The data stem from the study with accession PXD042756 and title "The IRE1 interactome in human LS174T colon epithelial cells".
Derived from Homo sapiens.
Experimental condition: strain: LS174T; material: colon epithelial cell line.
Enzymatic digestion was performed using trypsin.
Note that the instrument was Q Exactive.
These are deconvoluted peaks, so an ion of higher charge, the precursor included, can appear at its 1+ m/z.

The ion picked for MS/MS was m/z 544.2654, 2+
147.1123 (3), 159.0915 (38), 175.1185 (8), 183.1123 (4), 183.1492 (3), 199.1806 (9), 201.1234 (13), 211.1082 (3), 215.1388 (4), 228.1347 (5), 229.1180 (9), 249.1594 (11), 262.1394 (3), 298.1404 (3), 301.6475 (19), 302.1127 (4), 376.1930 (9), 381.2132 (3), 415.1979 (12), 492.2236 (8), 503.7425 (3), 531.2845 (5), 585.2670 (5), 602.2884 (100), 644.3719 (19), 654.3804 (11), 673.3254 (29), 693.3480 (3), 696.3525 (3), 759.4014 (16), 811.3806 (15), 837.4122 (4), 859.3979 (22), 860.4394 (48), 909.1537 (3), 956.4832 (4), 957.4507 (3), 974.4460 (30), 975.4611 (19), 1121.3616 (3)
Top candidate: IDWAPESNR (confidence 0.90)
Modifications: none | Elemental formula: C47H70N14O16 | Calculated mass: 1086.5094 Da | Precursor mass error: +6.3 ppm | Matched intensity: 53% | Backbone bonds with an ion: 5 of 8 | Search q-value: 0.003 | Taxon: Homo sapiens | Measured neutral mass: 1086.516 Da | Cleavage: one end was not made by the enzyme | Order not shown by the fragments: I1-D2, P5-E6, S7-N8
Fragment annotation:
mz,ion
602.2884,y5
159.0915,imm(W)
673.3254,y6
859.3979,y7
301.6475,y5++
201.1234,a2
415.1979,b3
376.1930,y3
229.1180,b2
175.1185,y1
585.2670,y5-NH3
302.1127,internal DW
211.1082,b2-H2O
298.1404,internal APE